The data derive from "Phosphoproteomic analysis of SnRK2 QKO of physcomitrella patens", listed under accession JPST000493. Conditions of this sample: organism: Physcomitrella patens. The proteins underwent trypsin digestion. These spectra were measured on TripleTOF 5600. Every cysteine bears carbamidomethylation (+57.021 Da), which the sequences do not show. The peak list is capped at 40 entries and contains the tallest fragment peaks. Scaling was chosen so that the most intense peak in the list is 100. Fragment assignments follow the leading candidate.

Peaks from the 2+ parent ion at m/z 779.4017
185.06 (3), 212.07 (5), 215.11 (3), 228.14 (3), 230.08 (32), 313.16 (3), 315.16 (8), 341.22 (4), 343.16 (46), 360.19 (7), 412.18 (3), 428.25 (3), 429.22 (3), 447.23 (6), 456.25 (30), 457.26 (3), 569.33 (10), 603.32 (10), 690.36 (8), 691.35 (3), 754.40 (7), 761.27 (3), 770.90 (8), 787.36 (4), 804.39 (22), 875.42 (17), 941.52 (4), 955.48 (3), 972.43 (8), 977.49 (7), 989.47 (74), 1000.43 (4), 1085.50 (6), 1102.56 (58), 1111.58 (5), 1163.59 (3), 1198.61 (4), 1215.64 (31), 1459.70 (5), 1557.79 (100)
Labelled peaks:
| m/z | ion |
|---|---|
| 360.19 | y4 |
| 447.23 | y5 |
| 603.32 | y7 |
| 690.36 | y8 |
| 804.39 | y9 |
| 875.42 | y10 |
| 989.47 | y11 |
| 1102.56 | y12 |
| 1215.64 | y13 |
| 230.08 | b2 |
| 343.16 | b3 |
| 456.25 | b4 |
| 569.33 | b5 |
| 754.40 | b7 |
| 955.48 | b9 |
| 1111.58 | b11 |
| 1198.61 | b12 |
| 429.22 | y5-H2O |
| 787.36 | y9-NH3 |
| 972.43 | y11-NH3 |
| 212.07 | b2-H2O |
| 315.16 | a3 |
| 428.25 | a4 |
| 770.90 | precursor-NH3²⁺ |
| 1557.79 | precursor |
| 228.14 | internal NI |
| 341.22 | internal NII |
ID: DNIIINANSGVSGAGR
Assignment confidence: 0.99
Theoretical neutral mass: 1556.7907 Da
Precursor mass error: -1.2 ppm
Cleavages seen: 10 of 15
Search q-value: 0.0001
Observed mass: 1556.789 Da